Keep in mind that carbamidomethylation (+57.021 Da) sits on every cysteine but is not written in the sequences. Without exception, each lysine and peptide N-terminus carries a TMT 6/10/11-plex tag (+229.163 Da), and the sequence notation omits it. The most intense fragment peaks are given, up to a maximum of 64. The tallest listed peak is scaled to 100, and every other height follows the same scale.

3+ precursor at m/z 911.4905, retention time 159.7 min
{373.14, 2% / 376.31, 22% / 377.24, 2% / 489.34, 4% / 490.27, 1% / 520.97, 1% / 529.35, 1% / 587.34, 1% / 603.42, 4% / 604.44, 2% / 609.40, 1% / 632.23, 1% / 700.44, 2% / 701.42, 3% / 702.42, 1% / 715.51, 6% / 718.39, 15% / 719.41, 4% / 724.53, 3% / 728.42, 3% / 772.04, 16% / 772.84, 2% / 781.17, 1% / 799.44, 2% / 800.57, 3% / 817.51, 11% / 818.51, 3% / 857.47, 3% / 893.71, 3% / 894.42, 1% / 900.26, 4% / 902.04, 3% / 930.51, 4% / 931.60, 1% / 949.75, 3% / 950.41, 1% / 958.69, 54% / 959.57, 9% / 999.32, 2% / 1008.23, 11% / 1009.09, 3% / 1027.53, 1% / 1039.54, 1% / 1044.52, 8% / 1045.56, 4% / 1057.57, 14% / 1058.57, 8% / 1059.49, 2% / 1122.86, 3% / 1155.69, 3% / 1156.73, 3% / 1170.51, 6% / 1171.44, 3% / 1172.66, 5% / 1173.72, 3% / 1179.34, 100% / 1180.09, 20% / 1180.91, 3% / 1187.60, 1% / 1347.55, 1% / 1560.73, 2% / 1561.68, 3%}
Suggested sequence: EQQIETVCETIQNLVDNIK
Match confidence: 0.99
Mods: only the fixed ones | Error: +1.1 ppm | Matched intensity: 77% | Bonds covered: 12 of 18 | Protein: Serine/threonine-protein kinase SMG1 (SMG1, Q96Q15) | Neutral mass: 2731.450 Da | Stretches of unproven order: E1-I4, T6-V7, C8-T10
Annotated peaks:
* 376.31 = y1
* 377.24 = y1 iso1
* 489.34 = y2
* 490.27 = y2 iso1
* 603.42 = y3
* 604.44 = y3 iso1
* 701.42 = y4-NH3
* 702.42 = y4-NH3 iso1
* 715.51 = b10-H2O^2
* 718.39 = y4
* 719.41 = y4 iso1
* 724.53 = b10^2
* 728.42 = b4
* 772.04 = b11-H2O^2
* 817.51 = y5
* 818.51 = y5 iso1
* 857.47 = b5
* 902.04 = b13^2
* 958.69 = b14^2
* 1008.23 = b15^2
* 1044.52 = y7
* 1045.56 = y7 iso1
* 1057.57 = b7
* 1058.57 = b7 iso1
* 1155.69 = y8-NH3
* 1172.66 = y8
* 1173.72 = y8 iso1
* 1179.34 = b18^2
* 1560.73 = b11
* 1561.68 = b11 iso1

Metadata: The sample derives from Homo sapiens. Conditions of this sample: fraction: 17. enzyme=trypsin. Peptides were fragmented with CID and the spectra were recorded on Orbitrap Fusion Lumos. MS2 resolution: low (0.5 m/z tolerance).